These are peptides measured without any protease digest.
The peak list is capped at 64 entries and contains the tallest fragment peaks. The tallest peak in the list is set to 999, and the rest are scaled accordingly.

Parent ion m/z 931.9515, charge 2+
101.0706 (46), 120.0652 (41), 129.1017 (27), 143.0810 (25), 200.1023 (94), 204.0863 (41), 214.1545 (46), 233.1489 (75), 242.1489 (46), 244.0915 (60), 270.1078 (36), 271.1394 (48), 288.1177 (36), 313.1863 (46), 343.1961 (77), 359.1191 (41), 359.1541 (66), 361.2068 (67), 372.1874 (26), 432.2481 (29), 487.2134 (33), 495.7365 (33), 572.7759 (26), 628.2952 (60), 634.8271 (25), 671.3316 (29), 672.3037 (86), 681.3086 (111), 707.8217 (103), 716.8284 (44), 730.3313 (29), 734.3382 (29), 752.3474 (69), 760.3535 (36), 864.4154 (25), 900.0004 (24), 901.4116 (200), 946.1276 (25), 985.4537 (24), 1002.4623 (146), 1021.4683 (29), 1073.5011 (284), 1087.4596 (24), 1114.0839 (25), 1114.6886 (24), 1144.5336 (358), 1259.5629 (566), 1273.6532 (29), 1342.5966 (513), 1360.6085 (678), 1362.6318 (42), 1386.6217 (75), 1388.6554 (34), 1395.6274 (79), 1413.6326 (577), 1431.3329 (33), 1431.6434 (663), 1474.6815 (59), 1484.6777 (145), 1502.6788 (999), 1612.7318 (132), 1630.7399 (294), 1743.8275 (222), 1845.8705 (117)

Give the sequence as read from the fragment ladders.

Precursor m/z = 931.9515, charge = 2+, neutral mass = 1861.888 Da.

y ions: C-terminus first, starting mass water plus a proton (19.018):
y1 120.0652: +101.0474 = T
y2 233.1489: +113.0837 = L/I
y3 361.2068: +128.0579 = Q
y4 432.2481: +71.0413 = A
MH+ minus the last y ion: 1430.65 = a gap of unknown composition

Stepping through the b ions from the N-terminus, beginning from a proton (1.007):
b2 244.0915: +243.0842 = a gap that may be D + Q, or E + N, or G + W (this step gives no order)
b3 359.1191: +115.0276 = D
b? 901.4116: +542.2925 = a gap of unknown composition
b? 1002.4623: +101.0507 = T
b? 1073.5011: +71.0388 = A
b? 1144.5336: +71.0325 = A
b? 1259.5629: +115.0293 = D
b? 1360.6085: +101.0456 = T
b? 1431.6434: +71.0349 = A
b? 1502.6788: +71.0354 = A
b? 1630.7399: +128.0611 = Q
b? 1743.8275: +113.0876 = L/I
Taking water and the last b ion from MH+ leaves 101.06 = T

The steps fix {243.0842}D{542.2925}TAADTAAQLT, where a mass stands for residues that they leave open. Any L could be I.

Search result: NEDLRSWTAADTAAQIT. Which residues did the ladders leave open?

243.0842 = NE (calculated 243.086)
542.2925 = LRSW (calculated 542.297)
Total: 1861.881 Da calculated, 1861.888 Da from the precursor.

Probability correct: 85%
Also possible: ENDLRSWTAADTAAQIT 15%
Peak labels (top candidate): y1 120.0652, y2 233.1489, y3 361.2068, y4 432.2481, b2 244.0915, b3 359.1191, b7 901.4116, b8 1002.4623, b9 1073.5011, b10 1144.5336, b10²⁺ 572.7759, b11 1259.5629, b12 1360.6085, b13 1431.6434, b14 1502.6788, b15 1630.7399, b16 1743.8275, y3-H2O 343.1961, b12-H2O 1342.5966, b13-H2O 1413.6326, b14-H2O 1484.6777, b15-H2O 1612.7318, a14 1474.6815, int. AA 143.0810, int. AQ 200.1023, int. QI-CO 214.1545, int. QI 242.1489, int. ADT-H2O 270.1078, int. AAQ 271.1394, int. ADT 288.1177, int. AQI 313.1863, int. TAAD 359.1541, int. TAAQ 372.1874, immonium Q 101.0706